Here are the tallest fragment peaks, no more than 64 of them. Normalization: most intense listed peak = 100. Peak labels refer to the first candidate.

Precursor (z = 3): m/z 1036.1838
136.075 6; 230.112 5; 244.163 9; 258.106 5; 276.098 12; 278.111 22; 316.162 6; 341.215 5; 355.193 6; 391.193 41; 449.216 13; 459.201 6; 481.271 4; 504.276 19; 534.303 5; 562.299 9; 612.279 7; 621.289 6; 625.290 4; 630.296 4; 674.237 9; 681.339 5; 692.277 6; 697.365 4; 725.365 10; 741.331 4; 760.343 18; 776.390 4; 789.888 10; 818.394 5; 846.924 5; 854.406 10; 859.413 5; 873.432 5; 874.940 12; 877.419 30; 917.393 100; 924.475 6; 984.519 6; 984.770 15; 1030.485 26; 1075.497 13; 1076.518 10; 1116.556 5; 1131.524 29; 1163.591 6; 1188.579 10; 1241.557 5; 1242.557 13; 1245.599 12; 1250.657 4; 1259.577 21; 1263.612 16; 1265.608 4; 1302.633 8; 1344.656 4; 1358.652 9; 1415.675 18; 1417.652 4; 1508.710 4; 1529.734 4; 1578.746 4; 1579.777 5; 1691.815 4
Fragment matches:
  244.163 y2
  917.393 y8
  459.201 y8^2
  1030.485 y9
  1131.524 y10
  1259.577 y11
  630.296 y11^2
  1358.652 y12
  1415.675 y13
  278.111 b2
  391.193 b3
  504.276 b4
  1116.556 b9
  1263.612 b10
  789.888 b13^2
  874.940 b15^2
  924.475 b16^2
  355.193 y3-H2O
  1242.557 y11-NH3
  621.289 y11-H2O^2
  1245.599 b10-H2O
  230.112 int QT
  316.162 int PFA
  341.215 int NIL
  674.237 int PQTCDE
  760.343 int PEKEEF
  136.075 imm. Y
Interpretation: YNILPEKEEFPFALGVQTLPQTCDEPK, probability 99%
PTMs: none
Formula: C142H216N32O44S
Theoretical neutral mass: 3105.5369 Da
Mass error: -2.4 ppm
Intensity explained: 63%
Bonds covered: 13 of 26
Protein match: Alpha-2-macroglobulin (A2M, P01023)
Location: 1330-1356
Protein's organism: Homo sapiens
Observed mass: 3105.530 Da
Order taken from the database: Y1-N2, P5-E9, P11-A13, P20-E25, P26-K27

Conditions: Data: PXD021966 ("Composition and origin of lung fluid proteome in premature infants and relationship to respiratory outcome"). Species of origin: Homo sapiens. Global proteomics of tracheal aspirate and plasma from intubated extremely premature infants with lung injury, to find the composition and origin of lung fluid proteins and candidate biomarkers of later respiratory outcome. This deposit contains tracheal aspirate and plasma runs from different infants. The sample: material: tracheal aspirate; clinical group: intubated premature infant with lung injury. Proteolytic enzyme: trypsin. The instrument was Q Exactive, and the fragmentation method was HCD.